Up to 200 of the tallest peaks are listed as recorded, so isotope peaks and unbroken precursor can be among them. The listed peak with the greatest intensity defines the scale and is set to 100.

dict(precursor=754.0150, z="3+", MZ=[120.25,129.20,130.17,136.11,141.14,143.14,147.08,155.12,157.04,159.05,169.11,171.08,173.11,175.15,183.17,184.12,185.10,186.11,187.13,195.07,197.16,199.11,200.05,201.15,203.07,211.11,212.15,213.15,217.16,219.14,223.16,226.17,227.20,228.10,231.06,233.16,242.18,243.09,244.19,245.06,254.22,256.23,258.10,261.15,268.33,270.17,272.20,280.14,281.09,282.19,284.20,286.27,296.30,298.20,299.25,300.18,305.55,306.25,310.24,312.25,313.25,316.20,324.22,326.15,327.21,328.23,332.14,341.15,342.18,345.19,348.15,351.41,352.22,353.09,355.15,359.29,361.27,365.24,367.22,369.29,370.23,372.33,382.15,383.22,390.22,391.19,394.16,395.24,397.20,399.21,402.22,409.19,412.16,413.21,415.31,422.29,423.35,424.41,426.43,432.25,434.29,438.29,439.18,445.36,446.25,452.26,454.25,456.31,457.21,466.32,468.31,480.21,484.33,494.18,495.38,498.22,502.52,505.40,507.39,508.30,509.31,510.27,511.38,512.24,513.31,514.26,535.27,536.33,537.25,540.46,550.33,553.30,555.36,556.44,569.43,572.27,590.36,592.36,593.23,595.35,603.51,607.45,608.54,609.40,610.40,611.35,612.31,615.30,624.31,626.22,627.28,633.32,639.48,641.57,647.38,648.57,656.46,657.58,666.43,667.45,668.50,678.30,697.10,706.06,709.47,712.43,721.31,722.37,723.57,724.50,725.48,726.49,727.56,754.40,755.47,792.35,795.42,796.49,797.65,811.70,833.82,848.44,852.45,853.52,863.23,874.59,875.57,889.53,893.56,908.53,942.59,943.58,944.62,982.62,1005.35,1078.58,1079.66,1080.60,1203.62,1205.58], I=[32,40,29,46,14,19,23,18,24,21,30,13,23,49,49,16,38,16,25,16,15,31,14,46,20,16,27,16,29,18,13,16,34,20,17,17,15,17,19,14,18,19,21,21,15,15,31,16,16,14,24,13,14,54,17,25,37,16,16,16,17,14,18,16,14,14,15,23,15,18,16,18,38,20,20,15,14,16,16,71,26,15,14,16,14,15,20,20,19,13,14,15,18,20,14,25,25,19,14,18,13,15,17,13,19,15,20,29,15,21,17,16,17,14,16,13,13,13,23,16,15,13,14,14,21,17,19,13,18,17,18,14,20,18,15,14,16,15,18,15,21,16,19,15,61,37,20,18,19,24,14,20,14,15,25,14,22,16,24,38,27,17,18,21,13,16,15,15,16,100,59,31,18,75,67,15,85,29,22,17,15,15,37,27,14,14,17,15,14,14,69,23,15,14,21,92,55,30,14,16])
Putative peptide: ISPAPSDSS(ph)PGELFAGGPGSPPR
Reliability: possible
Other contenders: ISPAPSDS(ph)SPGELFAGGPGSPPR (unlikely); IS(ph)PAPSDSSPGELFAGGPGSPPR (unlikely); ISPAPS(ph)DSSPGELFAGGPGSPPR (unlikely)
Source protein: PH domain leucine-rich repeat-containing protein phosphatase 1 (Phlpp1, Q8CHE4); Location: 285-307; Species: Mus musculus; Neutral mass: 2259.023 Da
Peak labels under the best match:
y1: 175.15
y2: 272.20
y4: 456.31
y5: 513.31
y6: 610.40
y7: 667.45
y8: 724.50
y9: 795.42
y10: 942.59
b2: 201.15
b3: 298.20
b5: 466.32
b6: 553.30
b12: 1205.58
b18^2+: 874.59
b2-H2O: 183.17
y3 or b4: 369.29
imm(F): 120.25
y8 isotope: 725.48
y9 isotope: 796.49
y10 isotope: 943.58

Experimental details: Biological source: Mus musculus. Instrument: Orbitrap Fusion Lumos. The fragment scans are low resolution (about ±0.5 m/z).